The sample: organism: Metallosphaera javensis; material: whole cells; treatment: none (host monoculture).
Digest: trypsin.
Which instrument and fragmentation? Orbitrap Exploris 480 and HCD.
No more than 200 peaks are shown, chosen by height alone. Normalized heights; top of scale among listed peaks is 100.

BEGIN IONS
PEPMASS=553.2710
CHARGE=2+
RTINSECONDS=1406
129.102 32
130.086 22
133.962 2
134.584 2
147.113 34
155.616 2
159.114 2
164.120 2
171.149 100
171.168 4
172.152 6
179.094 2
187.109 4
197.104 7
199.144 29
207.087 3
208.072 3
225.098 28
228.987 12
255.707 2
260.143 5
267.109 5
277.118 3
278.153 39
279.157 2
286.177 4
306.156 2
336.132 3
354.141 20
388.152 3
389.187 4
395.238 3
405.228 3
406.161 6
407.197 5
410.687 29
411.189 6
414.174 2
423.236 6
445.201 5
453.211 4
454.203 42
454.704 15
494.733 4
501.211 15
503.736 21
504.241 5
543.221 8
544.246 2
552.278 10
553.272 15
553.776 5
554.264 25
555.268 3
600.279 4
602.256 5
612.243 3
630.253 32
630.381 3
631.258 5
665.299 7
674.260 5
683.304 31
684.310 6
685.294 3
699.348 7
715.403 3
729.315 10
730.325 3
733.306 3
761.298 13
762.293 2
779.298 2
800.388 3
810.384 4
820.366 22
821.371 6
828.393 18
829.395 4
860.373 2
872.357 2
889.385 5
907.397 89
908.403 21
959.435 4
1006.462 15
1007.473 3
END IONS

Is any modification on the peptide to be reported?
No, none to report.

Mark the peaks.
| m/z | ion |
|---|---|
| 129.102 | y1-18 |
| 130.086 | y1-17 |
| 147.113 | y1 |
| 159.114 | int(VS-28) |
| 171.149 | a2 |
| 172.152 | a2 isotope |
| 187.109 | int(VS) |
| 197.104 | int(SH-28) |
| 199.144 | b2 |
| 207.087 | int(SH-18) |
| 225.098 | int(SH) |
| 260.143 | y2-18 |
| 267.109 | int(HE) |
| 277.118 | int(EF) |
| 278.153 | y2 |
| 279.157 | y2 isotope |
| 286.177 | b3 |
| 336.132 | int(SHE-18) |
| 354.141 | int(SHE) |
| 388.152 | int(EFE-18) |
| 389.187 | y3-18 |
| 395.238 | a4 |
| 405.228 | b4-18 |
| 406.161 | int(EFE) |
| 407.197 | y3 |
| 410.687 | y6^2+ |
| 411.189 | y6^2+ isotope |
| 414.174 | int(HEF) |
| 423.236 | b4 |
| 445.201 | y7-18^2+ |
| 453.211 | int(VSHE) |
| 454.203 | y7^2+ |
| 454.704 | y7^2+ isotope |
| 494.733 | y8-18^2+ |
| 501.211 | int(SHEF) |
| 503.736 | y8^2+ |
| 504.241 | y8^2+ isotope |
| 543.221 | int(HEFE) |
| 553.272 | precursor^2+ |
| 553.776 | precursor^2+ isotope |
| 665.299 | y5-18 |
| 683.304 | y5 |
| 684.310 | y5 isotope |
| 699.348 | b6 |
| 810.384 | b7-18 |
| 820.366 | y6 |
| 821.371 | y6 isotope |
| 828.393 | b7 |
| 829.395 | b7 isotope |
| 889.385 | y7-18 |
| 907.397 | y7 |
| 908.403 | y7 isotope |
| 959.435 | b8 |
| 1006.462 | y8 |
| 1007.473 | y8 isotope |

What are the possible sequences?
  VVSHEFEMK: 0.99

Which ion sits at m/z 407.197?
Ion: y3. m/z: 407.197. Corresponds to the last 3 residues (EMK), charge 1+.

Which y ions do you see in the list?
y1, y2, y3, y5, y6, y7 and y8.